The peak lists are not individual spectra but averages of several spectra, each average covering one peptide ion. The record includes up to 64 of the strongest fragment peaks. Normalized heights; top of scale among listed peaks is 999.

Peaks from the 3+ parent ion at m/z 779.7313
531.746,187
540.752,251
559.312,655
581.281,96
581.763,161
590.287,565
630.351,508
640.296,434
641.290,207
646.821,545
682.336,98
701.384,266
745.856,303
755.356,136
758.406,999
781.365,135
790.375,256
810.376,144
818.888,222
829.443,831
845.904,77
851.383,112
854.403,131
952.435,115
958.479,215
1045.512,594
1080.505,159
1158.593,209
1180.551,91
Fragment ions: 559.312 is y5; 630.351 is y6; 701.384 is y7; 758.406 is y8; 829.443 is y9; 958.479 is y10; 1045.512 is y11; 1158.593 is y12; 640.296 is b7; 851.383 is b9; 952.435 is b10; 1080.505 is b11; 540.752 is b11^2; 590.287 is b12^2; 646.821 is b13^2; 790.375 is b16^2; 818.888 is b17^2; 854.403 is b18^2; 531.746 is b11-H2O^2; 581.281 is b12-H2O^2; 581.763 is b12-NH3^2; 745.856 is b15-H2O^2; 781.365 is b16-H2O^2; 810.376 is b17-NH3^2; 845.904 is b18-NH3^2; 641.290 is b7 iso1
Possible peptides: {"HISTGGSPNTQVLSEAGAAPISSR": "99%"}
Elemental formula: C97H161N31O36
Theoretical neutral mass: 2336.1721 Da
Matched intensity: 96%
Bond coverage: 12 of 23

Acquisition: Source species: Zea mays. Fragmentation technique: CID.